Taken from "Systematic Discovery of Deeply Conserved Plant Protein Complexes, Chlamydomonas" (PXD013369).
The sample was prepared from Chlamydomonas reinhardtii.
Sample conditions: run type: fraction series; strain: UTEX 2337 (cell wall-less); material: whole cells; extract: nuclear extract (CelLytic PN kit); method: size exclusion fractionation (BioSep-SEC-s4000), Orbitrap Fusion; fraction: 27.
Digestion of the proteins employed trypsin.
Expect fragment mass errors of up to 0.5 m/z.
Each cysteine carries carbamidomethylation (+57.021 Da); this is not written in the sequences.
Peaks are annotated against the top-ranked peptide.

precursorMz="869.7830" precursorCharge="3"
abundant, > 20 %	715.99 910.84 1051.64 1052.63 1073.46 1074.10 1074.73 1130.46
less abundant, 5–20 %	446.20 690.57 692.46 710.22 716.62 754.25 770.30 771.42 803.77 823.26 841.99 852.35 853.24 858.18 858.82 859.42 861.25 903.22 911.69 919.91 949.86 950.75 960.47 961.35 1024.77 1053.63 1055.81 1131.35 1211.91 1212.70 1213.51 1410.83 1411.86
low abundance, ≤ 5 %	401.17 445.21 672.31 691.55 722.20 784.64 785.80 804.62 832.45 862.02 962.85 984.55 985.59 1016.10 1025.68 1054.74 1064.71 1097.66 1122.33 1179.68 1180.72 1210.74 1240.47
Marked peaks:
  692.46 y6
  1051.64 y9 +PFD
  1179.68 y10 +K
  690.57 y12(2+) +SL
  803.77 y14(2+) +LI
  861.25 y15(2+) +D
  910.84 y16(2+) +V
  960.47 y17(2+) +V
  1024.77 y18(2+) +E
  1073.46 y19(2+) +P
  715.99 y19(3+)
  1211.91 y21(2+) +YN
  445.21 b4-H2O
  446.20 b4-NH3
  672.31 b6-NH3
  771.42 b7-NH3
  1052.63 y9+i
  1180.72 y10+i
Potential peptides:
#1 QGYNPEVVDLISLKPFDMETIAK | 0.99
Modifications: none
Elemental formula: C118H187N27O37S
Monoisotopic mass: 2606.3302 Da
Precursor error: -1.2 ppm
Matched intensity: 42%
Backbone bonds with an ion: 11 of 22
Taxon: Chlamydomonas reinhardtii
Residues the ladder does not order: Q1-G2, Y3-N4, S12-L13, P15-D17, M18-K23